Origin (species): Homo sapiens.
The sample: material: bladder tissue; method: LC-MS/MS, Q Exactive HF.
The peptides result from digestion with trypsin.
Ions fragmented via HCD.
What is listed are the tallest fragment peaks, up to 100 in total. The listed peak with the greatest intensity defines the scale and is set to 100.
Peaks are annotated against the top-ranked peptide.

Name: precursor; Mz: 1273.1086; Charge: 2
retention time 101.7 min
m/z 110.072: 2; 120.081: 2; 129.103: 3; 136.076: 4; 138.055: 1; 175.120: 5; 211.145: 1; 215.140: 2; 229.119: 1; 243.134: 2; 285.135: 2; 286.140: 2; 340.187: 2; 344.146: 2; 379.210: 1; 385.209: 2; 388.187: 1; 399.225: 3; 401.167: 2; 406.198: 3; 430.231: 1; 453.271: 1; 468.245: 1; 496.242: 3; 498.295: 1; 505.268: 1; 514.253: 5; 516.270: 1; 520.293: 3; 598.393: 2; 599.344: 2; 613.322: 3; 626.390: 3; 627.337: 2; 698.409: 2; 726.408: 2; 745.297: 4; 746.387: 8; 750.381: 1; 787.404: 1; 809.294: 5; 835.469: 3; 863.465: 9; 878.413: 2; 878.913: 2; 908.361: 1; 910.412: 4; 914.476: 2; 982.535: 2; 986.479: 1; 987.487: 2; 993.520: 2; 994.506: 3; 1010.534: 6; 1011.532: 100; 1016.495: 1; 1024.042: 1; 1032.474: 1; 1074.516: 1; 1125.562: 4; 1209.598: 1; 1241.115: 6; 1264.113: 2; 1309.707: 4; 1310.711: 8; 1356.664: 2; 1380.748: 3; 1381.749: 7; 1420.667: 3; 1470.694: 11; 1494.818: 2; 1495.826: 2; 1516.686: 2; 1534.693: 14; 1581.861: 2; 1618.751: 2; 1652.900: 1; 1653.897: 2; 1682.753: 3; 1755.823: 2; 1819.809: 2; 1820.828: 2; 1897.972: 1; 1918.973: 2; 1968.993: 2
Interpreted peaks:
m/z 175.120: y1
m/z 520.293: y4
m/z 746.387: y6
m/z 914.476: y8
m/z 1011.532: y9
m/z 1420.667: y12
m/z 1682.753: y14
m/z 1819.809: y15
m/z 910.412: y15++
m/z 1016.495: y17++
m/z 399.225: b4
m/z 514.253: b5
m/z 627.337: b6
m/z 726.408: b7
m/z 863.465: b8
m/z 1010.534: b9
m/z 1125.562: b10
m/z 1534.693: b13
m/z 993.520: y9-H2O
m/z 994.506: y9-NH3
m/z 1209.598: y11-CH4SO
m/z 1356.664: y12-CH4SO
m/z 1618.751: y14-CH4SO
m/z 1755.823: y15-CH4SO
m/z 878.413: y15-CH4SO++
m/z 496.242: b5-H2O
m/z 1470.694: b13-CH4SO
m/z 1516.686: b13-H2O
m/z 599.344: a6
m/z 698.409: a7
m/z 835.469: a8
m/z 982.535: a9
m/z 1241.115: p-CH4SO++
m/z 1264.113: p-H2O++
m/z 215.140: internal TL
m/z 229.119: internal ID
m/z 285.135: internal HF
m/z 286.140: internal GID
m/z 344.146: internal IDD
m/z 401.167: internal GIDD
m/z 110.072: immonium H
m/z 120.081: immonium F
m/z 878.913: y15-CH4SO++ isotope
m/z 1820.828: y15 isotope
Proposed peptide: LGIDDLVHFDFM[Oxidation]DPPAPETLMR
Match probability: 0.99
Calculated monoisotopic mass: 2544.2029 Da
Explained intensity: 73%
Protein: ATP-dependent RNA helicase DHX15 (DHX15, O43143)
Residues: 517-538
Taxon: Homo sapiens
Neutral mass: 2544.203 Da